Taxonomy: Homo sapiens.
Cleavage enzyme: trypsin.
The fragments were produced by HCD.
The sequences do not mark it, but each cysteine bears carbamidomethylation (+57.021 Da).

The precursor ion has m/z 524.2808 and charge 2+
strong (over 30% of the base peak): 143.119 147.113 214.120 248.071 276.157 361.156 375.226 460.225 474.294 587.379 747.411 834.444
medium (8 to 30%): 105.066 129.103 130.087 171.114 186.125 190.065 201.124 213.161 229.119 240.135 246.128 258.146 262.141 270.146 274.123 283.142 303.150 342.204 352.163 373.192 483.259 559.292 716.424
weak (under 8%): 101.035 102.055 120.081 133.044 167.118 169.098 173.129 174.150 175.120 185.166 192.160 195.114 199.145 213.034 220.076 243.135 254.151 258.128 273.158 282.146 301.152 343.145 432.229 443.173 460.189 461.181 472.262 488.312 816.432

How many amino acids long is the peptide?
Length: 9 residues.

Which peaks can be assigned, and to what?
  147.113 y1 +K
  276.157 y2 +E
  375.226 y3 +V
  474.294 y4 +V
  587.379 y5 +I
  747.411 y6 +C
  834.444 y7 +S
  101.035 b1 +[Carbamyl]-G
  214.120 b2 +I
  301.152 b3 +S
  461.181 b4 +C
  129.103 y1-H2O
  130.087 y1-NH3
  258.146 y2-H2O
  816.432 y7-H2O
  283.142 b3-H2O
  443.173 b4-H2O
  186.125 a2
  273.158 a3
  173.129 int. IS-CO
  185.166 int. IV-CO
  199.145 int. VV
  201.124 int. IS
  213.161 int. IV
  220.076 int. SC-CO
  229.119 int. VE
  246.128 int. CI-CO
  248.071 int. SC
  274.123 int. CI
  343.145 int. ISC-H2O
  361.156 int. ISC
  373.192 int. CIV
  460.225 int. SCIV
  472.262 int. CIVV
  102.055 imm. E
  133.044 imm. C(cam)

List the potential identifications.
[Carbamyl]-GISCIVVEK
Estimated confidence: 99%

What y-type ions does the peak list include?
y1, y2, y3, y4, y5, y6 and y7.

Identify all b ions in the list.
b1, b2, b3 and b4.